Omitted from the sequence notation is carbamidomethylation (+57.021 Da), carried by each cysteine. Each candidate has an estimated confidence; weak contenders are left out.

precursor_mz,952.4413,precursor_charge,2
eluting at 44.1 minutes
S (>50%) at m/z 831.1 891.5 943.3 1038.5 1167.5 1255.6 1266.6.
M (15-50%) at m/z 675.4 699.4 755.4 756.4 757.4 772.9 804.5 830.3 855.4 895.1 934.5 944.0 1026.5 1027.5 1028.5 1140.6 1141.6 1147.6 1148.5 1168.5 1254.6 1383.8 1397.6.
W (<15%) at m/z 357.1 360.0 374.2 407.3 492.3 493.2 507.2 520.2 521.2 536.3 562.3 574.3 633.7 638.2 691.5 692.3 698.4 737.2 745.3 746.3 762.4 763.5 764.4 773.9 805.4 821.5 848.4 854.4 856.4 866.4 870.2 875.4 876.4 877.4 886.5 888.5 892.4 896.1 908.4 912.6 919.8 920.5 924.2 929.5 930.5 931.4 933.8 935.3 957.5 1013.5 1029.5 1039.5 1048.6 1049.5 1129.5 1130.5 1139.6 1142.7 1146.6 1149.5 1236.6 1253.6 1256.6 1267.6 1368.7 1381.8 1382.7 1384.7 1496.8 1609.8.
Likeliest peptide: DEDFMVEFSETSLKAR (high, 99%)
Calculated monoisotopic mass: 1902.8669 Da
Matched intensity: 40%
Cleavages seen: 11 of 15
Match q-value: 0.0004
Order taken from the database: E2-D3, S12-L13, K14-R16
Peak labels:
- y(3)-NH3, 357.1
- b(3), 360.0
- y(3), 374.2
- b(4), 507.2
- y(5), 574.3
- y(11)++, 633.7
- b(5), 638.2
- y(6), 675.4
- y(12)++, 699.4
- b(6), 737.2
- y(13)++, 772.9
- y(7), 804.5
- y(7) isotope, 805.4
- y(14)++ or b(14)++, 830.3
- y(8), 891.5
- y(8) isotope, 892.4
- y(15)++, 895.1
- parent-H2O++, 943.3
- b(8), 1013.5
- y(9), 1038.5
- y(9) isotope, 1039.5
- y(10), 1167.5
- y(10) isotope, 1168.5
- y(11), 1266.6
- y(11) isotope, 1267.6
- y(12), 1397.6

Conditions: Sample conditions: run type: standard; material: synthetic tryptic peptide pool. Instrument: Orbitrap Fusion ETD; fragmentation: CID. The fragment scans are low resolution (about ±0.5 m/z). No biological sample was used; the peptides were synthesised.